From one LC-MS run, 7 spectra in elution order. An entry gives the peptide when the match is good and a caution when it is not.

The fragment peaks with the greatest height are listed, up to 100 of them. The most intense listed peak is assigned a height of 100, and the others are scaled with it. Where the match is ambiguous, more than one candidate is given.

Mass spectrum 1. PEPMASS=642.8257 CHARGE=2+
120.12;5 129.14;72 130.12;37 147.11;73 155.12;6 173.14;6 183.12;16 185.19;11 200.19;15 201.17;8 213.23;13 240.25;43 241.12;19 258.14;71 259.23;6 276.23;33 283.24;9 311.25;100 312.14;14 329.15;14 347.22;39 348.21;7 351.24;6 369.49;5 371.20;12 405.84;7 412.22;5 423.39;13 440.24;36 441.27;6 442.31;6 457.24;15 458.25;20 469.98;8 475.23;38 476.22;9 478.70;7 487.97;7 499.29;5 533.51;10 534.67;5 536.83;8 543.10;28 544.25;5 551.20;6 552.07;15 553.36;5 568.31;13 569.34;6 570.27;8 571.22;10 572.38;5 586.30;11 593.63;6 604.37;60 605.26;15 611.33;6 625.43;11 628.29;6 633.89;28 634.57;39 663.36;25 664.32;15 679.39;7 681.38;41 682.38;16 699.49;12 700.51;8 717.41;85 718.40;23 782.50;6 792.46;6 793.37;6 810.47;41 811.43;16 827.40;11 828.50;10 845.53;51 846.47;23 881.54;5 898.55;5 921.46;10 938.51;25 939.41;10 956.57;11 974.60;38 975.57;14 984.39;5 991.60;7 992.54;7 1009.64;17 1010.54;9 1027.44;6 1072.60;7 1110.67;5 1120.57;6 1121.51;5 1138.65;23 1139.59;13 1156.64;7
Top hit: unassigned

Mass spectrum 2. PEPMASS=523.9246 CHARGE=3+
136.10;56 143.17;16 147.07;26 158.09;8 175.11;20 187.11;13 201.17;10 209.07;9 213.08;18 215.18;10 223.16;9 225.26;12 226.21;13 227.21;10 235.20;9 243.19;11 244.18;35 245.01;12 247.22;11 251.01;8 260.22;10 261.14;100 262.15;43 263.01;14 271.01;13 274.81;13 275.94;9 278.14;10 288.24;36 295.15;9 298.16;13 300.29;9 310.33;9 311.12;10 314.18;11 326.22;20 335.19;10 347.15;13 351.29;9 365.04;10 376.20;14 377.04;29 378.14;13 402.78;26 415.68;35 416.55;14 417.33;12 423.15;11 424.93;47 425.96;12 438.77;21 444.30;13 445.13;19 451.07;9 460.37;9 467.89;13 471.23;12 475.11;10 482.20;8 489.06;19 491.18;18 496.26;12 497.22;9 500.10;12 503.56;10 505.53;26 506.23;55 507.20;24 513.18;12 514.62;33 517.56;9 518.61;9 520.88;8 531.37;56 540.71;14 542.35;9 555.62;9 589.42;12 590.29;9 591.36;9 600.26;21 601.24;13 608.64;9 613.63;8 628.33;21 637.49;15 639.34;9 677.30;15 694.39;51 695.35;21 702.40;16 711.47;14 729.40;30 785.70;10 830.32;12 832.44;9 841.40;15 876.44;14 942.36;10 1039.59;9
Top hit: [Formyl]-IWYHTFYNELR
Assignment confidence: moderate
Annotated peaks: 136.10 [Imm-Y] | 158.09 [y1-NH3+] | 175.11 [y1+] | 288.24 [y2+] | 417.33 [y3+] | 438.77 [b6++] | 491.18 [b3+] | 531.37 [y4+] | 628.33 [b4+] | 694.39 [y5+] | 695.35 [y5+ 13C] | 729.40 [b5+] | 841.40 [y6+] | 876.44 [b6+] | 1039.59 [b7+]

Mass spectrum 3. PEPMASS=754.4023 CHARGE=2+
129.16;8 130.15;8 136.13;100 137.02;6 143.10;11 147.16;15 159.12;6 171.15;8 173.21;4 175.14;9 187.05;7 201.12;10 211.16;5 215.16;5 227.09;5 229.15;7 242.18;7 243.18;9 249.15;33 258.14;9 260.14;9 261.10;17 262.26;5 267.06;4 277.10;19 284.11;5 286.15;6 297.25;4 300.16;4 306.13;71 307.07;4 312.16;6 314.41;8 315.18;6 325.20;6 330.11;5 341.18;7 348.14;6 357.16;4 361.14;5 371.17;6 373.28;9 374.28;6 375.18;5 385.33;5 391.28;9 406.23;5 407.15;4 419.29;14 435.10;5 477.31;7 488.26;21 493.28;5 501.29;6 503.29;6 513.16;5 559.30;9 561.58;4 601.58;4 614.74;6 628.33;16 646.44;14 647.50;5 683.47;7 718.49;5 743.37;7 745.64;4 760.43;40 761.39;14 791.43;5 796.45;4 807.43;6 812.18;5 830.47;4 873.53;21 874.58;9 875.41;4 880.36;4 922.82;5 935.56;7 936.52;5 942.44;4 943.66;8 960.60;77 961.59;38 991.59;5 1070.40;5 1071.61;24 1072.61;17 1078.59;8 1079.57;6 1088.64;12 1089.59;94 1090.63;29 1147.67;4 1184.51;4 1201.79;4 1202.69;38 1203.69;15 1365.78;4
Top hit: AAYLQ[Deamidated]SLNSADLLK
Assignment confidence: moderate
Not ruled out: AAYLQSLN[Deamidated]SADLLK - very low
Annotated peaks (first sequence): 129.16 [y1-H2O+] | 136.13 [Imm-Y] | 143.10 [b2+] | 147.16 [y1+] | 242.18 [y2-H2O+] | 243.18 [y2-NH3+] | 260.14 [y2+] | 306.13 [b3+] | 373.28 [y3+] | 391.28 [a4+] | 419.29 [b4+] | 488.26 [y4+] | 559.30 [y5+] | 628.33 [y6-H2O+] | 646.44 [y6+] | 647.50 [y6+ 13C] | 743.37 [y7-NH3+] | 760.43 [y7+] | 761.39 [y7+ 13C] | 873.53 [y8+] | 874.58 [y8+ 13C] | 960.60 [y9+] | 961.59 [y9+ 13C] | 1071.61 [y10-H2O+] | 1089.59 [y10+] | 1090.63 [y10+ 13C] | 1202.69 [y11+] | 1203.69 [y11+ 13C] | 1365.78 [y12+]

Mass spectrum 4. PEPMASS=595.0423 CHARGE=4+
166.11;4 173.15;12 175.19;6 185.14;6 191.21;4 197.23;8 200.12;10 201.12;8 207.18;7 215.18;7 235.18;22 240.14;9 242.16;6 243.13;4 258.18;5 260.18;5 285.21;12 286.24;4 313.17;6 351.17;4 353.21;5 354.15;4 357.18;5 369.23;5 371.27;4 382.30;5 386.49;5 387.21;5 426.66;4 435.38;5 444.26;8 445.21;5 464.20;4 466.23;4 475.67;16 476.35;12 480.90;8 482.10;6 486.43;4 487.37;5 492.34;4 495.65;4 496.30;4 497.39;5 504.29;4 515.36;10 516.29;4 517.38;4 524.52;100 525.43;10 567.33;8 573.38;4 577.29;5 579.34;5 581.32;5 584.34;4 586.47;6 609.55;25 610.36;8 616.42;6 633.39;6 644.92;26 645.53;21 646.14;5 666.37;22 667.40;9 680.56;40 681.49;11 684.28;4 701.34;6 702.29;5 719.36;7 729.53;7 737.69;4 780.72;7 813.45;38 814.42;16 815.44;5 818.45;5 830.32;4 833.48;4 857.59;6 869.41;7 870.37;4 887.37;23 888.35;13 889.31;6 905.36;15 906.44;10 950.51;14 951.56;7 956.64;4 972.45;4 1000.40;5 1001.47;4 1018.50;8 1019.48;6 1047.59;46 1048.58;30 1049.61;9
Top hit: EQ[Deamidated]ADFAIEALAKATYERM[Oxidation]FR
Assignment confidence: low
Annotated peaks: 175.19 [y1+] | 235.18 [y3++] | 609.55 [y9++] | 644.92 [y10++ or b12++] | 680.56 [b13++] | 887.37 [b8-H2O+] | 888.35 [b8-H2O+ 13C] | 905.36 [b8+] | 906.44 [b8+ 13C] | 1018.50 [y7+] | 1019.48 [y7+ 13C]

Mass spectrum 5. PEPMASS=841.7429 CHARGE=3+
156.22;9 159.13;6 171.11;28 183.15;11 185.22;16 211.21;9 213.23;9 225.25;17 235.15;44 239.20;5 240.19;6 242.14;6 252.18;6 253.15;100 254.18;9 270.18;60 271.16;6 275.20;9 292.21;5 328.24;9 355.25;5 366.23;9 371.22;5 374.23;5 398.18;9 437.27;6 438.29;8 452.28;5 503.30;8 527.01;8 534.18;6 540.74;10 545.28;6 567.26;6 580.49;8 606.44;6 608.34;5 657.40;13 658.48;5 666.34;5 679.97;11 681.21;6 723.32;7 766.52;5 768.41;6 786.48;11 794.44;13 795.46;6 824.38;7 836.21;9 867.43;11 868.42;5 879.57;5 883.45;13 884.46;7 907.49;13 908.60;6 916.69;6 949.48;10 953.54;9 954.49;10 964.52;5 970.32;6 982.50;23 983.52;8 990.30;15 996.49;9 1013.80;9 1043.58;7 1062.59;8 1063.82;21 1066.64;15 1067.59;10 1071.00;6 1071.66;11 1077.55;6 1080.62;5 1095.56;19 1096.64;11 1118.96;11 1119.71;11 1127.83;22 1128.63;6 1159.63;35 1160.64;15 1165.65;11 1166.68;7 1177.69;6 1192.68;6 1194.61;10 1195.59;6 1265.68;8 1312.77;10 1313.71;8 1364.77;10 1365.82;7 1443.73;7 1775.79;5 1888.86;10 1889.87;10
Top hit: [Formyl]-LQQFFNHHMFVLEQEEYKK
Assignment confidence: moderate
Annotated peaks: 242.14 [a2+] | 252.18 [b2-H2O+] | 253.15 [b2-NH3+] | 270.18 [b2+] | 275.20 [y2+] | 398.18 [b3+] | 438.29 [y3+] | 540.74 [b8++] | 545.28 [b4+] | 567.26 [y4+] | 606.44 [b9++] | 679.97 [b10++] | 824.38 [y6+] | 907.49 [y14-H2O++] | 916.69 [y14++] | 953.54 [y7+] | 990.30 [y15++] | 1043.58 [b16++] | 1062.59 [b8-H2O+] | 1063.82 [y16++] | 1066.64 [y8+] | 1067.59 [y8+ 13C] | 1080.62 [b8+] | 1127.83 [y17++] | 1165.65 [y9+] | 1166.68 [y9+ 13C] | 1312.77 [y10+] | 1313.71 [y10+ 13C] | 1443.73 [y11+]

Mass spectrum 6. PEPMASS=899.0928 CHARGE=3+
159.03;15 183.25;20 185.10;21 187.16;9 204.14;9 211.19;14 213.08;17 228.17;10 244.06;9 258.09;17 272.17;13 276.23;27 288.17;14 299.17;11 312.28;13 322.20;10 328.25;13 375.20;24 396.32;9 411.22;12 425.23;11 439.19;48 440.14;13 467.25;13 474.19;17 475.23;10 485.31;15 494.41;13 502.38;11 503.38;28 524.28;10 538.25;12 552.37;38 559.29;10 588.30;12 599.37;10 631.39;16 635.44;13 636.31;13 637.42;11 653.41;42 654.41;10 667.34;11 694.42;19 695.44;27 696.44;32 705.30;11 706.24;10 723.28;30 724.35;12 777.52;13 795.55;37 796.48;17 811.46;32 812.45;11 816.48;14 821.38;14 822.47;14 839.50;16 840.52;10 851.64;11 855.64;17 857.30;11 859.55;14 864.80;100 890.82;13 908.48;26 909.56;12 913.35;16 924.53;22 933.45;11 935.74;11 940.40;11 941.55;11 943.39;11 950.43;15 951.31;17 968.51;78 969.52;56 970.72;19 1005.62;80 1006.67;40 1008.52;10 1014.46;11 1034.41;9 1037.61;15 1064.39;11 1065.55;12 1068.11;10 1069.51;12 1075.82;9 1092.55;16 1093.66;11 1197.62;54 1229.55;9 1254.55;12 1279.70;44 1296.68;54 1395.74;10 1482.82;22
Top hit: DSVHLTWEPPDDD[Dehydrated]GGSPLTGYVVEK
Assignment confidence: very low
Not ruled out: DSVHLTWEPPDD[Dehydrated]DGGSPLTGYVVEK - very low; DSVHLTWEPPD[Dehydrated]DDGGSPLTGYVVEK - very low; DSVHLTWEPPDDDGGS[Dehydrated]PLTGYVVEK - very low
Protein: Titin (TTN, Q8WZ42)
Annotated peaks (first sequence): 159.03 [Imm-W] | 185.10 [b2-H2O+] | 276.23 [y2+] | 375.20 [y3+] | 411.22 [a4+ or b7-H2O++] | 439.19 [b4+] | 440.14 [b4+ 13C] | 503.38 [y9++] | 552.37 [b5+] | 637.42 [y5+] | 653.41 [b6+] | 654.41 [b6+ 13C] | 694.42 [y6+] | 777.52 [y7-H2O+] | 795.55 [y7+] | 796.48 [y7+ 13C] | 811.46 [a7+] | 839.50 [b7+] | 840.52 [b7+ 13C] | 864.80 [y17++] | 908.48 [y8+] | 909.56 [y8+ 13C] | 968.51 [b8+] | 969.52 [b8+ 13C] | 1005.62 [y9+] | 1006.67 [y9+ 13C] | 1065.55 [b9+] | 1092.55 [y10+] | 1093.66 [y10+ 13C] | 1197.62 [y22++]

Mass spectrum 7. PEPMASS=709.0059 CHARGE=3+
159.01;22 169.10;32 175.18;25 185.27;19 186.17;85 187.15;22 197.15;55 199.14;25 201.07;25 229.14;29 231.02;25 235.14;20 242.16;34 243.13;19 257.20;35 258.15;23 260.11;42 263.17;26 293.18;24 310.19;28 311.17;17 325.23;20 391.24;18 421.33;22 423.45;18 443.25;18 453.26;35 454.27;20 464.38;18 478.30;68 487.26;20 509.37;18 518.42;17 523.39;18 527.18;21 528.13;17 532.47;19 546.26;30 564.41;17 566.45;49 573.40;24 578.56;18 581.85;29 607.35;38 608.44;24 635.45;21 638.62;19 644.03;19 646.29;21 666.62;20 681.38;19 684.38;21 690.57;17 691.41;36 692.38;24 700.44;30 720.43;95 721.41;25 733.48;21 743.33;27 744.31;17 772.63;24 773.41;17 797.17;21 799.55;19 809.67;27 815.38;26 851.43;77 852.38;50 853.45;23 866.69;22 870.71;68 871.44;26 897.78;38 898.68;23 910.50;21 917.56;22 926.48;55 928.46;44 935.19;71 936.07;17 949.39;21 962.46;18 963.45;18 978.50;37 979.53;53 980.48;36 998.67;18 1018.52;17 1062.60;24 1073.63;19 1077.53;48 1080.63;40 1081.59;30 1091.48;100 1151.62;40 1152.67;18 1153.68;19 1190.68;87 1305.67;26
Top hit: AGKPVIC[Glutathione]ATQMLESMIK
Assignment confidence: high
Modified residues: glutathionylation on C7; Theoretical neutral mass: 2124.0087 Da; Protein: Pyruvate kinase PKM (PKM, P14618); Order not shown by the fragments: A1-K3, P4-V5, I16-K17
Annotated peaks: 229.14 [a3+] | 242.16 [y2-H2O+] | 257.20 [b3+] | 260.11 [y2+] | 391.24 [y3+] | 453.26 [b5+] | 478.30 [y4+] | 523.39 [b8++] | 566.45 [b6+] | 607.35 [y5+] | 720.43 [y6+] | 721.41 [y6+ 13C] | 851.43 [y7+] | 852.38 [y7+ 13C] | 935.19 [y14++] | 962.46 [y8-NH3+] | 979.53 [y8+] | 980.48 [y8+ 13C] | 1080.63 [y9+] | 1081.59 [y9+ 13C] | 1151.62 [y10+] | 1152.67 [y10+ 13C]

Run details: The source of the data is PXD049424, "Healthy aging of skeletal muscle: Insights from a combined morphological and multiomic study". Sample organism: Homo sapiens. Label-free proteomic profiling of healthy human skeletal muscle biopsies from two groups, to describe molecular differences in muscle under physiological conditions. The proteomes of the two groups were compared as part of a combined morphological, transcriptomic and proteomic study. Experimental condition: material: skeletal muscle biopsy; clinical group: healthy (no neuromuscular disorder); extract: whole tissue protein lysate, tryptic digest. Enzyme: trypsin. The peptide ions were fragmented by HCD; the mass spectrometer was Orbitrap Fusion Lumos. MS2 resolution: low (0.5 m/z tolerance).